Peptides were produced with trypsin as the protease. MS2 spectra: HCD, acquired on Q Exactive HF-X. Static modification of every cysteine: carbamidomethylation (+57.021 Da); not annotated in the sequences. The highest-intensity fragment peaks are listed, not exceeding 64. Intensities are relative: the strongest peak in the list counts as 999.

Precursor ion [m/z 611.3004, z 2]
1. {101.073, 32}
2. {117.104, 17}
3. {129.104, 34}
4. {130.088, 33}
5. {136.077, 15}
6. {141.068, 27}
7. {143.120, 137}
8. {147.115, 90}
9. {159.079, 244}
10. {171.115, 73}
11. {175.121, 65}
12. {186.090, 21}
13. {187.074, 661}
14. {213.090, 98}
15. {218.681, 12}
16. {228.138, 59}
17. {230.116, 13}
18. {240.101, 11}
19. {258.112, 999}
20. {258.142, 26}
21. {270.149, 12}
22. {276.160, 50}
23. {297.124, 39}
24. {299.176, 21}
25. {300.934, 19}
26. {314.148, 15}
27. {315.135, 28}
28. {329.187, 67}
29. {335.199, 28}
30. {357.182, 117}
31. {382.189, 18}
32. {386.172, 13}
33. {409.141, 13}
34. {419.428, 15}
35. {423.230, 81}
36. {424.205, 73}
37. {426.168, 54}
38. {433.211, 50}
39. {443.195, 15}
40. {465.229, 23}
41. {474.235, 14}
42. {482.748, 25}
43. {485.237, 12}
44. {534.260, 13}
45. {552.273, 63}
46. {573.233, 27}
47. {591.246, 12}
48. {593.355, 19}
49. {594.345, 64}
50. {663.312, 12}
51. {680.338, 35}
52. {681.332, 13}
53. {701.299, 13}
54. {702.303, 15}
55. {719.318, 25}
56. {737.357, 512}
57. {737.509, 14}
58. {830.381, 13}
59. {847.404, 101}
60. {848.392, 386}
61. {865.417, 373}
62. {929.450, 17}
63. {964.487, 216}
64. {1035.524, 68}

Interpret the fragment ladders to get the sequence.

Since the precursor at m/z 611.3004 has charge 2+, its neutral mass is 1220.586 Da.

y series (read from the C-terminus; start 19.018, water plus a proton):
y1 147.115: +128.097 = K
y2 276.160: +129.045 = E
y3 423.230: +147.070 = F
y4 552.273: +129.043 = E
y5 680.338: +128.065 = Q
y6 737.357: +57.019 = G
y7 865.417: +128.060 = Q
y8 964.487: +99.070 = V
y9 1035.524: +71.037 = A
From the last y ion to the intact peptide (MH+): 186.07 = a gap, perhaps W, or A + D, or E + G

In the b series, reading runs from the N-terminus and begins at a proton (1.007):
b 187.074: +186.067 = a gap, perhaps W, or A + D, or E + G
b 258.112: +71.038 = A
b 357.182: +99.070 = V
b 485.237: +128.055 = Q

Result: {186.067}AVQGQEFEK, incomplete where a mass is shown.

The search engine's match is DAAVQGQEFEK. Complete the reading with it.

Gap 186.067 -> DA (186.064)
The peptide's calculated mass is 1220.567 Da.

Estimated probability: 99%
Assignments: y_1 +K (147.12), y_2 +E (276.16), y_3 +F (423.23), y_4 +E (552.27), y_5 +Q (680.34), y_6 +G (737.36), y_7 +Q (865.42), y_7²⁺ (433.21), y_8 +V (964.49), y_8²⁺ (482.75), y_9 +A (1035.52), b_2 +DA (187.07), b_3 +A (258.11), b_4 +V (357.18), b_5 +Q (485.24), y_1-H2O (129.10), y_1-NH3 (130.09), y_4-H2O (534.26), y_5-NH3 (663.31), y_7-H2O (847.40), y_7-NH3 (848.39), y_7-H2O²⁺ (424.21), y_8-NH3²⁺ (474.24), b_3-H2O (240.10), a_2 (159.08), a_3 (230.12), a_4 (329.19), AV-CO internal (143.12), AV internal (171.12), QG internal (186.09), VQ internal (228.14), GQE-H2O internal (297.12), AVQ internal (299.18), QGQ internal (314.15), GQE internal (315.14), QGQE internal (443.20), imm. Q (101.07)